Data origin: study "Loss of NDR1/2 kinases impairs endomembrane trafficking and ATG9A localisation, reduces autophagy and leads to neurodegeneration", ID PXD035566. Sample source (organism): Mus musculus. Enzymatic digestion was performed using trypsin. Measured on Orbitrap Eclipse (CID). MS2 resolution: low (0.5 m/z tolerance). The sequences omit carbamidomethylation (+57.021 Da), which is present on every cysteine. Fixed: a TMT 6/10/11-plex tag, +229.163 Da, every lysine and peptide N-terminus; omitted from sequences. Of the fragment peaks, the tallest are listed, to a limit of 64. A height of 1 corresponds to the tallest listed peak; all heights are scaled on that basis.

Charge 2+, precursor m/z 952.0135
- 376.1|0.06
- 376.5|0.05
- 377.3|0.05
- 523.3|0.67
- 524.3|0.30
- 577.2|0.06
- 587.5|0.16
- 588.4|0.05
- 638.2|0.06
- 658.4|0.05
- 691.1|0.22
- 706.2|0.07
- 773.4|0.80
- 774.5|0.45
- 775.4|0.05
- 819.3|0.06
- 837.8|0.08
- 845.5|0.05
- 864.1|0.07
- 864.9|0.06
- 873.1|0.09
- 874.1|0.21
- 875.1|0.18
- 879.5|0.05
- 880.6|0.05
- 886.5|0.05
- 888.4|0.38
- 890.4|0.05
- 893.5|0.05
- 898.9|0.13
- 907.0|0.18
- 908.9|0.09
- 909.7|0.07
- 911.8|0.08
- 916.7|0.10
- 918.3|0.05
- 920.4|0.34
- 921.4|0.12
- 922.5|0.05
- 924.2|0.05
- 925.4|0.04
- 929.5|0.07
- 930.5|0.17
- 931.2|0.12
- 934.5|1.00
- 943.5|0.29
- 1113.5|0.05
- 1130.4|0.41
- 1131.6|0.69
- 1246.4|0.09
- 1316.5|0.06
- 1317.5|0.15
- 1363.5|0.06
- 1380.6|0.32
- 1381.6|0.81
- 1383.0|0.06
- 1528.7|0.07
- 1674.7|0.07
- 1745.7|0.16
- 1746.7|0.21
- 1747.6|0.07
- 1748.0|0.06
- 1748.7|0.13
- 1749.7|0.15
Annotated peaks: y(2) +FK (523.3), y(3) +D (638.2), y(8) (1130.4), y(10) +AD (1316.5), b(1) +K (587.5), b(2) +A (658.4), b(3) +D (773.4), b(9) (1380.6), b(9)^2+ (691.1), y(8)-17 (1113.5), b(9)-17 (1363.5), y(2) isotope (524.3), b(1) isotope (588.4), b(3) isotope (774.5)
Suggested sequence: KADGSCSTDFK, probability 0.99
PTMs: only the fixed ones
Mass error: -0.1 ppm
Bond coverage: 5 of 10
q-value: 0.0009
Protein match: Inositol-trisphosphate 3-kinase A (Itpka, Q8R071)
Position in protein: 335-345
Neutral mass: 1902.012 Da
Order not shown by the fragments: G4-T8, F10-K11